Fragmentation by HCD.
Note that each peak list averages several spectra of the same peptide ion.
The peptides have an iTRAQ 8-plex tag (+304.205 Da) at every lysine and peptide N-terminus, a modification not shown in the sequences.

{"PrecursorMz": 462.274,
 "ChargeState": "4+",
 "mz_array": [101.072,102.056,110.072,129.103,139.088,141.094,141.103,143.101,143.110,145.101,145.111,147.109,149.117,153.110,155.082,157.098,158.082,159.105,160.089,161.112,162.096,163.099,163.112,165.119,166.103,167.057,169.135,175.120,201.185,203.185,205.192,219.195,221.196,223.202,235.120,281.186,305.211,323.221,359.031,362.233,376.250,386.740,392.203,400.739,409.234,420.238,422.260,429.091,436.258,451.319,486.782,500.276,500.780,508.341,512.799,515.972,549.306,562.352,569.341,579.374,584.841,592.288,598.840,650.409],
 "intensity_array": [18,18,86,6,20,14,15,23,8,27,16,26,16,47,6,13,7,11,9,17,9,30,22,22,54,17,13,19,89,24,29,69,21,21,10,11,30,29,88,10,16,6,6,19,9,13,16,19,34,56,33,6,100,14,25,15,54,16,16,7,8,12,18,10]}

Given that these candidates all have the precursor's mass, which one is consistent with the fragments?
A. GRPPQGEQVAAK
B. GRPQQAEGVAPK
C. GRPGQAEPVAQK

Chosen: C (GRPGQAEPVAQK). Matching b and y ions: 2 for A, 3 for B and 9 for C.

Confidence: 0.99
Identified fragments:
immonium Q: 101.072
immonium E: 102.056
tag ion: 305.211
b1: 362.233
b5++: 400.739
b6++: 436.258
y1: 451.319
b7++: 500.780
b8++: 549.306
y2-NH3: 562.352
y2: 579.374
b9++: 598.840
y3: 650.409